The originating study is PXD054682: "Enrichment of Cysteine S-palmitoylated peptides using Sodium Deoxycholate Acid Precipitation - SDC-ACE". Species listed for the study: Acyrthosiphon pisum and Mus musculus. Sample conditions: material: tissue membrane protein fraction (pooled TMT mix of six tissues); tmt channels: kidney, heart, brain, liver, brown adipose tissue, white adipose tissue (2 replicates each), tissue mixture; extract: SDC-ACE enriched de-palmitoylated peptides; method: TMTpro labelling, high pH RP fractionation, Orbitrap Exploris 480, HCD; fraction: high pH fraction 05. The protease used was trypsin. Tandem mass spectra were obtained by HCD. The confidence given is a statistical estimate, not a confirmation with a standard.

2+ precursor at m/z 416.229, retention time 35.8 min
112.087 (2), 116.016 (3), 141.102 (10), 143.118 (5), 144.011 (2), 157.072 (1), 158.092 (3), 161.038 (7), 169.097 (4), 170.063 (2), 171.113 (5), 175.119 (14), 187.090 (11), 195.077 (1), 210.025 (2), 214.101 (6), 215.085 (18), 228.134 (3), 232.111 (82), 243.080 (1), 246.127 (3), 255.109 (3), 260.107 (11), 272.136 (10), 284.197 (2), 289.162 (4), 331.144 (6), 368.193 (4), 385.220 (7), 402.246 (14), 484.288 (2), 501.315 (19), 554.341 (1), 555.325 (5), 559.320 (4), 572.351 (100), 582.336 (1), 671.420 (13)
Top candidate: C(cam)VAVLNR
Probability: 99%
Elemental formula: C34H62N12O10S; Monoisotopic mass: 830.4433 Da; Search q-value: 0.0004; Protein: DnaJ heat shock protein family (Hsp40) member C13 (Dnajc13, D4AFX7); Taxon: Mus musculus; Neutral mass: 830.443 Da
Peak assignments:
112.087,R-NH3 immonium
143.118,VA-CO internal
158.092,y1-NH3
171.113,VA internal
175.119,y1
228.134,LN internal
232.111,a2
260.107,b2
272.136,y2-NH3
284.197,AVL internal
289.162,y2
331.144,b3
385.220,y3-NH3
402.246,y3
484.288,y4-NH3
501.315,y4
555.325,y5-NH3
572.351,y5
671.420,y6